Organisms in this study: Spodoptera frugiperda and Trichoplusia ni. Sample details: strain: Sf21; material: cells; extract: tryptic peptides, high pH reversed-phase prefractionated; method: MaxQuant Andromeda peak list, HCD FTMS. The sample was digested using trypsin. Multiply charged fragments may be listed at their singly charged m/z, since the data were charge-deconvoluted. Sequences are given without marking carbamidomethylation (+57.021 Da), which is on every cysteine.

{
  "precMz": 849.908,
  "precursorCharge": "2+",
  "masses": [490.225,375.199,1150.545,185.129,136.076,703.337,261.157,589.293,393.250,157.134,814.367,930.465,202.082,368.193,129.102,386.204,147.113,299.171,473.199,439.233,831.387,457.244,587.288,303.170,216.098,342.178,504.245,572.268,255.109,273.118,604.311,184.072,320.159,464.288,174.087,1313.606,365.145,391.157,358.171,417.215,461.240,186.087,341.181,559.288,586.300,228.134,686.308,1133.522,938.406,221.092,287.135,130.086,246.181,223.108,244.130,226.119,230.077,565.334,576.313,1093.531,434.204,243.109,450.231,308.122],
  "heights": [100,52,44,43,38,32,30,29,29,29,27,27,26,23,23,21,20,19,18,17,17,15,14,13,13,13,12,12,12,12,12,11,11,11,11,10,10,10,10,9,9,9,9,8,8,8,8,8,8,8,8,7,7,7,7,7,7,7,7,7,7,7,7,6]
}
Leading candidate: LANSYGYVQNVN[Deamidated]NNK
Match confidence: highly likely, 90%
Next best: LANSYGYVQNVNN[Deamidated]NK, less likely, 10%
Too few site-determining ions to place the modification firmly.
Modifications: deamidation on N12; Formula: C73H111N21O26; Calculated mass: 1697.8009 Da; Explained intensity: 75%; Bonds covered: 12 of 14; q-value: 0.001; Measured neutral mass: 1697.801 Da
Marked peaks (top candidate): [(129.102, "y1-18"), (130.086, "y1-17"), (136.076, "imm. Y"), (147.113, "y1"), (157.134, "a2"), (174.087, "int. NS-28"), (184.072, "int. NS-18"), (185.129, "b2"), (186.087, "int. AN"), (202.082, "int. NS"), (221.092, "int. YG"), (228.134, "int. VQ"), (230.077, "int. N[Deamidated]N"), (243.109, "int. QN"), (244.130, "y2-17"), (255.109, "int. ANS-18"), (261.157, "y2"), (273.118, "int. ANS"), (299.171, "b3"), (308.122, "int. SYG"), (320.159, "int. GYV"), (342.178, "int. VQN"), (358.171, "y3-17"), (365.145, "int. NSY"), (368.193, "b4-18"), (375.199, "y3"), (386.204, "b4"), (473.199, "y4-17"), (490.225, "y4"), (572.268, "y5-17"), (589.293, "y5"), (686.308, "y6-17"), (703.337, "y6"), (814.367, "y7-17"), (930.465, "y8"), (1093.531, "y9"), (1133.522, "y10-17"), (1150.545, "y10"), (1313.606, "y11")]